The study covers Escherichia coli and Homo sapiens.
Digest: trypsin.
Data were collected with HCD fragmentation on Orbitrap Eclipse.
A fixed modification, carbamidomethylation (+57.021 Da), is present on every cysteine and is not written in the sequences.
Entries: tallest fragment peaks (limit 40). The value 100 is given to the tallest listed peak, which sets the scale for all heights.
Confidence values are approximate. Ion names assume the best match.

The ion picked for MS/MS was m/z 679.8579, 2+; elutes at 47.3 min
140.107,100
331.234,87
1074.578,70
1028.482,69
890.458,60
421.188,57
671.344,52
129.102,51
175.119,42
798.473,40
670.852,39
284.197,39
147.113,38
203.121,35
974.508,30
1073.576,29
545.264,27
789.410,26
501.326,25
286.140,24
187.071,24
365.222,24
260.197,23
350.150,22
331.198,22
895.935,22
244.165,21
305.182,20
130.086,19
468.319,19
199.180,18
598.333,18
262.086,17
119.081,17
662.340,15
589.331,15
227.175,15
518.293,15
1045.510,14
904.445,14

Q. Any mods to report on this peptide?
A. Yes. Present: propionylation on K11.

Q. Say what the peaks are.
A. 129.102 = y1-H2O, 130.086 = y1-NH3, 147.113 = y1, 187.071 = b2, 286.140 = b3, 331.234 = y2, 598.333 = b6, 670.852 = precursor-H2O^2+, 671.344 = precursor-NH3^2+, 974.508 = y8, 1028.482 = b10, 1073.576 = y9

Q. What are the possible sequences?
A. DAVVGRPSMDK[Propionyl]K (probable)

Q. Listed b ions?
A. b2, b3, b6 and b10.